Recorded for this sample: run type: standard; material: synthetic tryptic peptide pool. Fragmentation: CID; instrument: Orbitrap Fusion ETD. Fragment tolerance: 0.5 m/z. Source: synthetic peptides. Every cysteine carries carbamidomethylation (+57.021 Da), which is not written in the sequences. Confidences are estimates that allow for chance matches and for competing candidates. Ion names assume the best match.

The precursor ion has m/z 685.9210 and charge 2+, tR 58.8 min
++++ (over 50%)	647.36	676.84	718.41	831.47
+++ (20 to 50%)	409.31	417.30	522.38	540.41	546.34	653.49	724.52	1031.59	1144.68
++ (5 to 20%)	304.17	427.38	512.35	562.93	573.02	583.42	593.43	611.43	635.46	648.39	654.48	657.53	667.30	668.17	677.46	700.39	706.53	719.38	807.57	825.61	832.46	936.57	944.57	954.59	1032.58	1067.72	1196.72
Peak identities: [(304.17, "y2"), (417.30, "y3"), (546.34, "y4"), (647.36, "y5"), (718.41, "y6"), (831.47, "y7"), (944.57, "y8"), (1031.59, "y9"), (1144.68, "y10"), (573.02, "y10++"), (427.38, "b4"), (540.41, "b5"), (653.49, "b6"), (724.52, "b7"), (825.61, "b8"), (954.59, "b9"), (1067.72, "b10"), (1196.72, "b11"), (700.39, "y6-H2O"), (409.31, "b4-H2O"), (522.38, "b5-H2O"), (635.46, "b6-H2O"), (706.53, "b7-H2O"), (807.57, "b8-H2O"), (936.57, "b9-H2O"), (512.35, "a5"), (676.84, "parent-H2O++"), (648.39, "y5 isotope"), (654.48, "b6 isotope"), (719.38, "y6 isotope"), (832.46, "y7 isotope"), (1032.58, "y9 isotope")]
Putative peptide: LLLSLLATEIER, confident
Modified residues: none; Theoretical neutral mass: 1369.8181 Da; Backbone bonds with an ion: 10 of 11; Termini: one end was not made by the enzyme; Order taken from the database: none